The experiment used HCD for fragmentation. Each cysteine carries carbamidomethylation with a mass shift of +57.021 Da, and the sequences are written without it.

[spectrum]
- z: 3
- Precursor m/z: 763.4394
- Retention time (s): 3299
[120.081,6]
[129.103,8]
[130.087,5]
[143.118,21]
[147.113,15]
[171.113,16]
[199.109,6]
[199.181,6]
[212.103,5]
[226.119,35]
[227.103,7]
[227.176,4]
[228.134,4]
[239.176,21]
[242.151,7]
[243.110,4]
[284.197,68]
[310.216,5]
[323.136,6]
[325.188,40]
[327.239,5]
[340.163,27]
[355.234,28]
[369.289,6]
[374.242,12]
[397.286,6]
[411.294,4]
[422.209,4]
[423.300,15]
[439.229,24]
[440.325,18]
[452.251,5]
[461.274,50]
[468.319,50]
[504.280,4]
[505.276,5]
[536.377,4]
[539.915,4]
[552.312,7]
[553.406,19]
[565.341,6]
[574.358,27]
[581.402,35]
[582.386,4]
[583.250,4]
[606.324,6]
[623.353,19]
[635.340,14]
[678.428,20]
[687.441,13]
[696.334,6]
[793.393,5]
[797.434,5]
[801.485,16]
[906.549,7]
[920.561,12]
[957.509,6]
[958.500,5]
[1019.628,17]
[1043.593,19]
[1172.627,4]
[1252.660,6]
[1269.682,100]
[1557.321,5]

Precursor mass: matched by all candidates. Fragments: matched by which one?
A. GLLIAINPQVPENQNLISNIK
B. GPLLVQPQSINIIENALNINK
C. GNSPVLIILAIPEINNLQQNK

A, namely GLLIAINPQVPENQNLISNIK.

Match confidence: near certain, 99%
Peaks accounted for: y1+ (147.11), y3+ (374.24), y4+ (461.27), y5+ (574.36), y6+ (687.44), y7+ (801.49), y9+ (1043.59), y10+ (1172.63), y11+ (1269.68), y11++ (635.34), y14++ (797.43), b2+ (171.11), b3+ (284.20), b4+ (397.29), b5+ (468.32), b6+ (581.40), b9+ (920.56), b10+ (1019.63), y1-H2O+ (129.10), y1-NH3+ (130.09), y11-NH3+ (1252.66), b7-NH3+ (678.43), a2+ (143.12), a4+ (369.29), a5+ (440.33), a6+ (553.41), PE-CO internal (199.11), LL-CO internal (199.18), NP internal (212.10), PQ internal (226.12), PE internal (227.10), LL internal (227.18), IN internal (228.13), NQ internal (243.11), INP internal (325.19), NPQ internal (340.16), LLIA internal (411.29), NPQV internal (439.23), PENQN internal (583.25), PENQNL internal (696.33)